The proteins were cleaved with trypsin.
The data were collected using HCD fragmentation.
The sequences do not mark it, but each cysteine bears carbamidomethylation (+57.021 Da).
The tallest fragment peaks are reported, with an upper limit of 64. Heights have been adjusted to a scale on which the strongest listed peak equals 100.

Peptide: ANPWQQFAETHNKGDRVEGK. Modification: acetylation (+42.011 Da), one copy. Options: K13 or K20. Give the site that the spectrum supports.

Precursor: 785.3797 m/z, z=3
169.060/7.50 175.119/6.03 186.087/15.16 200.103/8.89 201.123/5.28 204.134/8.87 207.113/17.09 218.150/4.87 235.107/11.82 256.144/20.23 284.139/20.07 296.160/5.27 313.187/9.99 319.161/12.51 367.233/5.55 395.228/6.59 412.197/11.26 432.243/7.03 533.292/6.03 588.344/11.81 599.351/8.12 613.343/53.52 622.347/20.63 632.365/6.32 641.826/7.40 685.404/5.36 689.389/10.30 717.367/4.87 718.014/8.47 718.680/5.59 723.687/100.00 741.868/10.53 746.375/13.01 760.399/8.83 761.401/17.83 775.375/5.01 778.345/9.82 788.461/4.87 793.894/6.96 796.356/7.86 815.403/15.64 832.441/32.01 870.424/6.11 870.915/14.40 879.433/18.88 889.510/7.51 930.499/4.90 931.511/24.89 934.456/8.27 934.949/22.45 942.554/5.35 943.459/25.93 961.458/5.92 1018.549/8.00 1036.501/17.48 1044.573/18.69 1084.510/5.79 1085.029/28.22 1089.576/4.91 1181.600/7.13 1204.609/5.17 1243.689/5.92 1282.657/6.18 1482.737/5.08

So it is K13: ANPWQQFAETHNK[Acetyl]GDRVEGK. Compatible with y2 at 204.134, y5 at 588.344 and y7 at 760.399: K13. Not compatible: K20.

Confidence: 0.90
Assigned peaks: [(169.06, "b2-NH3"), (186.09, "b2"), (204.13, "y2"), (412.20, "internal PWQ"), (432.24, "y4"), (588.34, "y5"), (641.83, "y11++"), (723.69, "y18+++"), (741.87, "y13++"), (760.40, "y7"), (815.40, "y14++"), (870.42, "y15-H2O++"), (870.92, "y15-NH3++"), (879.43, "y15++"), (930.50, "y8"), (934.46, "y16-H2O++"), (934.95, "y16-NH3++"), (1036.50, "y17++"), (1085.03, "y18++"), (1181.60, "y10"), (1282.66, "y11"), (1482.74, "y13")]